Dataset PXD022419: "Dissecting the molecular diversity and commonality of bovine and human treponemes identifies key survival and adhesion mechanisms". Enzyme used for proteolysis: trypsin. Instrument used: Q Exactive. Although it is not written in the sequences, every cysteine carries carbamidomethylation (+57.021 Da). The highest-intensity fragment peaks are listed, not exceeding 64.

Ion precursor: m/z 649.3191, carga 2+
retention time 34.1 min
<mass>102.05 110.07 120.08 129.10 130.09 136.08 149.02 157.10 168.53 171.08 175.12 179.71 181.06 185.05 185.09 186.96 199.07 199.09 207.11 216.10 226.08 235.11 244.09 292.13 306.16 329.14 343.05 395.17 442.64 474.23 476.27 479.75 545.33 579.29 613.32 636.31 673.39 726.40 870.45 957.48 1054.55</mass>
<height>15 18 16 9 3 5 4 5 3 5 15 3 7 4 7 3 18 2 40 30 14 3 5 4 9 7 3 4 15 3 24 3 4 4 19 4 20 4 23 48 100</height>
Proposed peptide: NEPSGSLHGIMR (confidence 0.99)
Mods: none
Elemental formula: C53H88N18O18S
Precursor mass error: -0.6 ppm
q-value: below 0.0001
Measured neutral mass: 1296.624 Da
Order taken from the database: N1-E2, G5-S6, G9-I10
Annotated peaks:
102.05	imm E
110.07	imm H
157.10	int(PS-28)
175.12	y1
185.09	int(PS)
216.10	a2
226.08	b2-18
244.09	b2
306.16	y2
329.14	int(PSGS)
476.27	y4
579.29	int(PSGSLH)
613.32	y5
726.40	y6
870.45	y8
957.48	y9
1054.55	y10